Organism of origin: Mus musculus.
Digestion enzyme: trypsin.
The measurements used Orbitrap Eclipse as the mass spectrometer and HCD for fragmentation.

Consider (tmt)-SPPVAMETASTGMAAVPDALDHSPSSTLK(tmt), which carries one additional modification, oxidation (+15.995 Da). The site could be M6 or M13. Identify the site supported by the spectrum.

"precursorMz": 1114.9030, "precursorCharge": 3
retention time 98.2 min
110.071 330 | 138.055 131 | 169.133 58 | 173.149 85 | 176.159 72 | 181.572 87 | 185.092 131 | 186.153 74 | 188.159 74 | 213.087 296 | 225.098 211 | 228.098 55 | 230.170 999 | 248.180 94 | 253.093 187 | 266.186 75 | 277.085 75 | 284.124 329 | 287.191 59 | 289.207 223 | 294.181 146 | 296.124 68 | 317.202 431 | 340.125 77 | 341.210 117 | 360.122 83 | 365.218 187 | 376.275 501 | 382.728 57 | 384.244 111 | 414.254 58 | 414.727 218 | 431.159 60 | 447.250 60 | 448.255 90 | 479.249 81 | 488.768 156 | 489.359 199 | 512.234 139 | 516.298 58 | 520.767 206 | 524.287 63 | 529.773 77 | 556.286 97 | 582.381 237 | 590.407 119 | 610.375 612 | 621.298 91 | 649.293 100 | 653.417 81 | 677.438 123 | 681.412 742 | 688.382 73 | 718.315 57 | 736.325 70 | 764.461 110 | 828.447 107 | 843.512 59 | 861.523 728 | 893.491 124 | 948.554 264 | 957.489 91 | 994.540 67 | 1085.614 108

M6 carries the modification: (tmt)-SPPVAM(ox)ETASTGMAAVPDALDHSPSSTLK(tmt). It is M6, and not M13, that fits b6+ at 828.447 and b7+ at 957.489.

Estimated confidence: near certain
Ion assignments: H immonium 110.071 | internal SP 185.092 | internal PD 213.087 | internal HS 225.098 | cleaved tag 230.170 | internal DH 253.093 | internal M(ox)E 277.085 | internal PDA 284.124 | y3-NH3++ 287.191 | a1+ 289.207 | internal PPV 294.181 | b1+ 317.202 | internal DHS 340.125 | internal PPVA 365.218 | y1+ 376.275 | b2+ 414.254 | y2+ 489.359 | internal PDALD 512.234 | a4+ 582.381 | y3+ 590.407 | b4+ 610.375 | internal PDALDH 649.293 | a5+ 653.417 | y4+ 677.438 | b5+ 681.412 | b6+ 828.447 | y6-H2O+ 843.512 | y6+ 861.523 | b7-CH4SO+ 893.491 | y7+ 948.554 | b7+ 957.489 | b8-CH4SO+ 994.540 | y8+ 1085.614